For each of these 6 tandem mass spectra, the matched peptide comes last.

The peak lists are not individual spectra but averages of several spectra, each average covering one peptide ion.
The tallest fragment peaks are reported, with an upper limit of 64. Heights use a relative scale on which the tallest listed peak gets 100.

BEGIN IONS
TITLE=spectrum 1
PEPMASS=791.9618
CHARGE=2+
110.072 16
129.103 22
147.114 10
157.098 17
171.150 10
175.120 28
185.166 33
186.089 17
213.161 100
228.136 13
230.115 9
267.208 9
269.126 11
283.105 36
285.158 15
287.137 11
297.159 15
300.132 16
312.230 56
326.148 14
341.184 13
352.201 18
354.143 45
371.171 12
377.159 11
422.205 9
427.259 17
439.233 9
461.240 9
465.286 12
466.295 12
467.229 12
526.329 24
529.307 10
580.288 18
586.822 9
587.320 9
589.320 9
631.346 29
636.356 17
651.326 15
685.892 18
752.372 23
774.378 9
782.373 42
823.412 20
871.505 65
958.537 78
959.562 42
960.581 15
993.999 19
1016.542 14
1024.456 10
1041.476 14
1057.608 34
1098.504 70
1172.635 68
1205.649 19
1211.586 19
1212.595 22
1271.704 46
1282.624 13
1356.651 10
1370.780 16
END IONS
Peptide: VLVVDVSPETQLKR, probability 0.99
Share of listed intensity explained: 43%
Taxon: Escherichia coli
Residues the ladder does not order: V1-L2, P8-K13
Assignments: {"b2": 213.161, "y8": 958.537, "y10": 1172.635, "y7": 871.505, "b3": 312.230, "y11": 1271.704, "y9": 1057.608, "a2": 185.166, "y1": 175.120, "b5": 526.329, "y12++": 685.892, "y11++": 636.356, "internal-LVVD": 427.259, "y12": 1370.780, "y9++": 529.307, "internal-TQ": 230.115, "y10++ isotope": 587.320, "y10++": 586.822}

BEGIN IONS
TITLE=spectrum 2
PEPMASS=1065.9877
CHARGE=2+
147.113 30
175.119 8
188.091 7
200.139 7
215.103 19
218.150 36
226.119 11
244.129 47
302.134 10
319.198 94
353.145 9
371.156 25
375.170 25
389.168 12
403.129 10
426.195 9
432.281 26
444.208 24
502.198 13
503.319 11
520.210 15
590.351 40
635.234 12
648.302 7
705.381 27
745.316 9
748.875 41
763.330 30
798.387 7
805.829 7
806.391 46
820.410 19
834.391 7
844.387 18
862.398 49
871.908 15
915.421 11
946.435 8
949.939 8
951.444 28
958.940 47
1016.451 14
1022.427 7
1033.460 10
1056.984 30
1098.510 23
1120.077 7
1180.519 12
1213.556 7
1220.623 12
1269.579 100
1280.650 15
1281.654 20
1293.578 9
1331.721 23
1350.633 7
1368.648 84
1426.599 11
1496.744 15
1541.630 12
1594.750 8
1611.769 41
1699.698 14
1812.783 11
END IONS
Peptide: VDSSMN(+0.98)KVGNFMDDSAITAK, probability 0.99
Share of listed intensity explained: 84%
Taxon: Escherichia coli
Residues the ladder does not order: G9-N10
Assignments: {"y12": 1269.579, "y3": 319.198, "y13": 1368.648, "b8": 862.398, "internal-N(+0.98)K": 244.129, "y18++": 958.940, "y15++": 806.391, "y15": 1611.769, "y14++": 748.875, "y6": 590.351, "y2": 218.150, "y1": 147.113, "p-H2O++": 1056.984, "b7": 763.330, "y9": 951.444, "y7": 705.381, "y4": 432.281, "internal-MN(+0.98)K": 375.170, "b4-H2O": 371.156, "y10": 1098.510, "b2": 215.103, "y8": 820.410, "b8-H2O": 844.387, "y14": 1496.744, "b5": 520.210, "y16++": 871.908, "y19++": 1016.451, "b16": 1699.698, "b5-H2O": 502.198, "b6": 635.234, "b14": 1541.630, "b4": 389.168, "y5": 503.319, "b17": 1812.783, "b13": 1426.599, "y17++": 915.421, "b3": 302.134, "b10": 1033.460, "b7-H2O": 745.316, "y15-NH3": 1594.750, "y18-H2O++": 949.939, "a8": 834.391, "b15-H2O++": 805.829, "y13-H2O": 1350.633, "y2-H2O": 200.139}

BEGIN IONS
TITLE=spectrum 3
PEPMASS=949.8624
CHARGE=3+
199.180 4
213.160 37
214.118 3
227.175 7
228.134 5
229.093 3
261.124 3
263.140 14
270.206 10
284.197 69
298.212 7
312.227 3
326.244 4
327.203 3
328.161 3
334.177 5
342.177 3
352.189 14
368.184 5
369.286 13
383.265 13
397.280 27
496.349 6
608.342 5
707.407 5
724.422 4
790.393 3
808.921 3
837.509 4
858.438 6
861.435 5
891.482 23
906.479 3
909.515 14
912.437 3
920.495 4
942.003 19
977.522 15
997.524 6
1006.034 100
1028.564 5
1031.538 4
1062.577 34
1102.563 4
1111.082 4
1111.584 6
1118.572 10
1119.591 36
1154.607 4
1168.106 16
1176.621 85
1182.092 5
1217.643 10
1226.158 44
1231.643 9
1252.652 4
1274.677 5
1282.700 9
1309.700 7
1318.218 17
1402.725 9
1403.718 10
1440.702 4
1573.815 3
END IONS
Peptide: VIALVNNLGATPLSELYGVYNRLTTR, probability 0.90
Share of listed intensity explained: 77%
Taxon: Escherichia coli
Residues the ladder does not order: V1-I2, P12-R26
Assignments: {"y18++": 1006.034, "y21++": 1176.621, "b3": 284.197, "y22++": 1226.158, "b2": 213.160, "y20++": 1119.591, "y19++": 1062.577, "b4": 397.280, "y15++": 891.482, "y16++": 942.003, "y24++": 1318.218, "y21-NH3++": 1168.106, "y17++": 977.522, "internal-VY": 263.140, "a4": 369.286, "y22-NH3++": 1217.643, "y23++": 1282.700, "y24-NH3++": 1309.700, "internal-IAL": 298.212, "y20-NH3++ isotope": 1111.584, "b5": 496.349, "y18-NH3++": 997.524, "b7-NH3": 707.407, "internal-LYG": 334.177, "internal-NL": 228.134, "y20-NH3++": 1111.082, "internal-VN": 214.118, "internal-VNN": 328.161, "internal-LVN": 327.203, "internal-NN": 229.093, "internal-NNL": 342.177, "y7-NH3": 906.479}

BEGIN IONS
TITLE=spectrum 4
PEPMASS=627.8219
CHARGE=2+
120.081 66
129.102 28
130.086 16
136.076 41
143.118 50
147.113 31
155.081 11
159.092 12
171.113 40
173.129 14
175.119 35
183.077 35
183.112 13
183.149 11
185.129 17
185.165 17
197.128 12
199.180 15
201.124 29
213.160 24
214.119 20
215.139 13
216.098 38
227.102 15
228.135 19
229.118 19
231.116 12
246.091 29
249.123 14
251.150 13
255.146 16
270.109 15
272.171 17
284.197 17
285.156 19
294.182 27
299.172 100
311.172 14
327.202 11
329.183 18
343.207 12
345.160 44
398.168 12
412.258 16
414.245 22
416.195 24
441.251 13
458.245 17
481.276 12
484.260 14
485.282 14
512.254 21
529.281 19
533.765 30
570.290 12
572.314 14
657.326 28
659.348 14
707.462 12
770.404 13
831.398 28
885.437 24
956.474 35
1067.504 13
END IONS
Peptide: VAQADLSEFFK, probability 0.99
Share of listed intensity explained: 37%
Residues the ladder does not order: V1-A2
Assignments: {"b3": 299.172, "imm F": 120.081, "a2": 143.118, "b2": 171.113, "y8": 956.474, "y1": 147.113, "y9-H2O++": 533.765, "y1-H2O": 129.102, "y5": 657.326, "y2": 294.182, "y7": 885.437, "y1-NH3": 130.086, "y6": 770.404, "y9-NH3": 1067.504, "y3": 441.251, "y4": 570.290}

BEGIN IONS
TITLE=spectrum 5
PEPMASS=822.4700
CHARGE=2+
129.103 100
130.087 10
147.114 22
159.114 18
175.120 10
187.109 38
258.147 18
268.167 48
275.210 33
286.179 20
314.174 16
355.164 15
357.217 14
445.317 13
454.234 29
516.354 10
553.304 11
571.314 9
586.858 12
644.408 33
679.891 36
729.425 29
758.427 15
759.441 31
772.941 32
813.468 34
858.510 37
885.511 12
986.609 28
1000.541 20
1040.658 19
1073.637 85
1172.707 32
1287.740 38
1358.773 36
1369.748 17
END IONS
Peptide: VSVADVSKVDQAGLKK, probability 0.99
Share of listed intensity explained: 92%
Taxon: Escherichia coli
Residues the ladder does not order: G13-L14
Assignments: {"y1-H2O": 129.103, "y10": 1073.637, "b3-H2O": 268.167, "b2": 187.109, "y12": 1287.740, "y8": 858.510, "y13": 1358.773, "y13++": 679.891, "p-H2O++": 813.468, "y2": 275.210, "y6": 644.408, "y15++": 772.941, "y11": 1172.707, "y7": 759.441, "y14++": 729.425, "b5-H2O": 454.234, "y9": 986.609, "y1": 147.114, "b3": 286.179, "b10": 1000.541, "a2": 159.114, "internal-SVA": 258.147, "b14": 1369.748, "b4": 357.217, "y4": 445.317, "y11++": 586.858, "b9": 885.511, "b6-H2O": 553.304, "y1-NH3": 130.087, "y5": 516.354, "b6": 571.314}

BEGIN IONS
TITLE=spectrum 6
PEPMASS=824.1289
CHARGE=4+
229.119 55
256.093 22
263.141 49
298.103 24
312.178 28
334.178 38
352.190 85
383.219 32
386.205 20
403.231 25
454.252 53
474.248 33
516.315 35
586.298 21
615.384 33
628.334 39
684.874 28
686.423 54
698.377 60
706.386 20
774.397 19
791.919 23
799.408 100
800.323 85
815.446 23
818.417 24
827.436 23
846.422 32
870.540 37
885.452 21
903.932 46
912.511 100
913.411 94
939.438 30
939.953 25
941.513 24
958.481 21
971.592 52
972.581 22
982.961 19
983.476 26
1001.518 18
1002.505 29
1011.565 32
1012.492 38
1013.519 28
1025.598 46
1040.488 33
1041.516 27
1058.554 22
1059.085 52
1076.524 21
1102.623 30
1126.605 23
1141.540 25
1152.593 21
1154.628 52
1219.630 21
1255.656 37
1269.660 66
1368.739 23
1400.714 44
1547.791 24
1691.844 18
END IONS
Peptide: VADQGEEGIVEADSADGSFM(+15.99)DELLTLMAAHR, probability 0.90
Share of listed intensity explained: 19%
Residues the ladder does not order: V1-M20, L24-T25, L26-M27, H30-R31
Assignments: {"y8": 912.511, "y11": 1269.660, "y6": 698.377, "y4": 454.252, "y10": 1154.628, "y9": 1025.598, "y3": 383.219, "y2": 312.178}

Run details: Taxonomy: Escherichia coli. Which fragmentation method? HCD.